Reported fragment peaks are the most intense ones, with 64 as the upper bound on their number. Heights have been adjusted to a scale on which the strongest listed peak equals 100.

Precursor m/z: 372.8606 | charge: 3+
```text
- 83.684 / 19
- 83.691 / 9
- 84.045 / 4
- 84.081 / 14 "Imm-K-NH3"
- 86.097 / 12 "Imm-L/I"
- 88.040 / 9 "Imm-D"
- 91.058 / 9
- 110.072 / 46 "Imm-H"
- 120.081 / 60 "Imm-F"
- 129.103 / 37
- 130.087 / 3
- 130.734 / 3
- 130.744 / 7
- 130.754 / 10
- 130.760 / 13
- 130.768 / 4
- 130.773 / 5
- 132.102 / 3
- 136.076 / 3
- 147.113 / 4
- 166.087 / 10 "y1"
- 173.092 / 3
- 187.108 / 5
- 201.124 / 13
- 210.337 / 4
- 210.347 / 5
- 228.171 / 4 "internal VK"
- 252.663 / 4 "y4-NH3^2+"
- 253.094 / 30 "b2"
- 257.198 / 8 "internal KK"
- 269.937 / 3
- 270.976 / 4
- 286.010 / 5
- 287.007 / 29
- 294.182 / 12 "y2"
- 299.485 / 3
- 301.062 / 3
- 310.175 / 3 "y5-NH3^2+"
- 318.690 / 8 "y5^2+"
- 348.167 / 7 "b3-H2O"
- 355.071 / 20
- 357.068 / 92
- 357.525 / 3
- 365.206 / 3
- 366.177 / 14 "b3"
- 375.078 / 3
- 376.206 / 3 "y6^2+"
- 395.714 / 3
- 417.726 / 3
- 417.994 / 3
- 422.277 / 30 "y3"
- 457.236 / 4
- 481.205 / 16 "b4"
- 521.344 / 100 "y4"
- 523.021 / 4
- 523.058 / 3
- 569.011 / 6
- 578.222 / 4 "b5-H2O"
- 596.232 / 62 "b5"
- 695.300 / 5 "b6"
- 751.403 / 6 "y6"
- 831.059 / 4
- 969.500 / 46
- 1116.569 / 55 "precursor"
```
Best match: HDIDDVKKF 99%
Mass error: -1.0 ppm; Residues whose order the peaks leave open: H1-D2

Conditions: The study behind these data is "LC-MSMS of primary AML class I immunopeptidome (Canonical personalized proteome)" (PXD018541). The sample was obtained from Homo sapiens. Sample details: material: xenograft tumor from NSG mouse; clinical group: acute myeloid leukemia; extract: MHC class I peptides. Protease digestion: not performed. The data come from Q Exactive HF.